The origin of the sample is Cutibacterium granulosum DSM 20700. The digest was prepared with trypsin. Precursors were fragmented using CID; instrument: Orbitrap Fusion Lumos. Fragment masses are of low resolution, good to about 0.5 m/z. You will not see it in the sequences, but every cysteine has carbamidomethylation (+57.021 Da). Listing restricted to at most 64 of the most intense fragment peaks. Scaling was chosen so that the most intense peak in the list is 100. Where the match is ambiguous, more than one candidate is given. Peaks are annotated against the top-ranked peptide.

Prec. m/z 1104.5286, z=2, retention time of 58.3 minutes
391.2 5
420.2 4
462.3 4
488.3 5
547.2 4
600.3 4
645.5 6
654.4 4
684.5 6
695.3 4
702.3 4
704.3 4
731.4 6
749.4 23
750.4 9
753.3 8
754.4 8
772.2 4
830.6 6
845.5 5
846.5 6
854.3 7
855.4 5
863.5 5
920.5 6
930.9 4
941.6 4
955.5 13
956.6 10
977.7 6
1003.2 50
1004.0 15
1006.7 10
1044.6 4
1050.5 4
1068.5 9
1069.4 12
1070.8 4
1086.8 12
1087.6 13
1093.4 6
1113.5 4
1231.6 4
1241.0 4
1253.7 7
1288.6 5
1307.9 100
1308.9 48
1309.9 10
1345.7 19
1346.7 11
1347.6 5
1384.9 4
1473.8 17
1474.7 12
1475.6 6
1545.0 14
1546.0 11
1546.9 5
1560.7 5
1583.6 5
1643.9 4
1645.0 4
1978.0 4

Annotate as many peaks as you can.
462.3 y4; 547.2 b5-18; 753.3 y7; 845.5 b9-18; 846.5 b9-17; 863.5 b9; 920.5 b10; 955.5 y9; 956.6 y9 isotope; 977.7 b11; 1003.2 y20^2+; 1050.5 y10-18; 1068.5 y10; 1231.6 y11; 1253.7 b13; 1288.6 y12; 1345.7 y13; 1346.7 y13 isotope; 1473.8 y15; 1474.7 y15 isotope; 1545.0 y16; 1546.0 y16 isotope; 1643.9 y17; 1645.0 y17 isotope

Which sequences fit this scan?
TTSFQVAGAGGYLTTGAYDDGR
Probability: 90%
Next best: none in contention

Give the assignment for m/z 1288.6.
Ion y12 is the peak at m/z 1288.6: the last 12 residues (GYLTTGAYDDGR), charge 1+.

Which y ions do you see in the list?
y4, y7, y9, y10, y11, y12, y13, y15, y16, y17 and y20.

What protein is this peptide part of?
Vitamin B12-dependent ribonucleotide reductase (H641_01046, U1FF72), residues 731 to 752.

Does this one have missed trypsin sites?
Missed cleavages: none.